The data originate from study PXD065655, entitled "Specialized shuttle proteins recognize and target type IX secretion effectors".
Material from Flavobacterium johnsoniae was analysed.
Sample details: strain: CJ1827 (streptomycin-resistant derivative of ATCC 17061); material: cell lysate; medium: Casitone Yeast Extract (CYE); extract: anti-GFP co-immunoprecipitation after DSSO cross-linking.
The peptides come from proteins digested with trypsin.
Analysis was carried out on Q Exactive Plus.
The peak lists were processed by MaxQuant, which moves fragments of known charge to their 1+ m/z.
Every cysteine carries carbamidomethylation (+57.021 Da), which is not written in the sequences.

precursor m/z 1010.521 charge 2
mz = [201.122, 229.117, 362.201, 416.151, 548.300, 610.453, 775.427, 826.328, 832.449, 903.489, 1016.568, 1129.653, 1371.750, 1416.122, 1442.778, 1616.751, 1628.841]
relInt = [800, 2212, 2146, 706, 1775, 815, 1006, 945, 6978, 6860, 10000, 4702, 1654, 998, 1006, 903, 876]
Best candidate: VEYGEANQILAGNISVNTK
Reliability: confident, 99%
Modifications: none; Theoretical neutral mass: 2019.0273 Da; Explained intensity: 90%; Bond coverage: 11 of 18; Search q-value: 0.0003; Measured neutral mass: 2019.027 Da; Order not shown by the fragments: V1-E2, G4-E5, N7-Q8, N13-I14, S15-V16, N17-K19
Ion assignments:
1016.568: y10
832.449: y8
903.489: y9
1129.653: y11
229.117: b2
362.201: y3
548.300: y5
1371.750: y13
1442.778: y14
775.427: y7
1628.841: y16
201.122: a2